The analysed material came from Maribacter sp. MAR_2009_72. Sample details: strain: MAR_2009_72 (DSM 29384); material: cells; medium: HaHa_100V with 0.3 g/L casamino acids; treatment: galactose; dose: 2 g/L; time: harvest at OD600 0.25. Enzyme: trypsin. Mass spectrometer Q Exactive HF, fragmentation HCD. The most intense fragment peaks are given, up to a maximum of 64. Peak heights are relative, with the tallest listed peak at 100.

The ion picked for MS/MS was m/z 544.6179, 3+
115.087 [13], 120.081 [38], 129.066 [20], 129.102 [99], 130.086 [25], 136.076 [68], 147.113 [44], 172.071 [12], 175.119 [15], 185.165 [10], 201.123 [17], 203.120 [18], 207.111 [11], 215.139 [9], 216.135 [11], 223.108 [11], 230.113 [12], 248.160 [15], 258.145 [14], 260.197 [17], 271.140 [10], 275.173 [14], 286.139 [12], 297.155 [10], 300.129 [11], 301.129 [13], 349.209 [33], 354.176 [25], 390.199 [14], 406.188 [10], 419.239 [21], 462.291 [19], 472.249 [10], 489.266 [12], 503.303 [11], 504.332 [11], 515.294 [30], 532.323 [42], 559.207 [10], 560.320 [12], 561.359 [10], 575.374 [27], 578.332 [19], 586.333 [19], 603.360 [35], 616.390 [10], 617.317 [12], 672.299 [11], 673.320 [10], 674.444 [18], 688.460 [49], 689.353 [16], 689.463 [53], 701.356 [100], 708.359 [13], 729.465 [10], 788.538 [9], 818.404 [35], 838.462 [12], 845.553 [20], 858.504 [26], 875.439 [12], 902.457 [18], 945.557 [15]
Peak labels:
| m/z | ion |
|---|---|
| 147.113 | y(1) +K |
| 260.197 | y(2) +I |
| 560.320 | y(4) +YH |
| 818.404 | y(6) +EE |
| 515.294 | b(5) |
| 586.333 | b(6) +A |
| 701.356 | b(7) +D |
| 472.249 | b(9)++ +IE |
| 129.102 | y(1)-H2O |
| 130.086 | y(1)-NH3 |
| 230.113 | SAA internal |
| 136.076 | immonium Y |
Proposed peptides:
  RSISAADIEEYHIK (0.99)
Elemental formula: C71H114N20O24
Matched intensity: 34%
Bonds covered: 8 of 13
Precursor neutral mass: 1630.832 Da
Order not fixed by the main ion series: R1-A5, Y11-H12
Probably mixed in: GANGVILITTK (2+, m/z 543.83): b(2) 129.066, y(2) 248.160, b(4) 300.129, y(3) 349.209, y(4) 462.291, y(5) 575.374, y(6) 688.460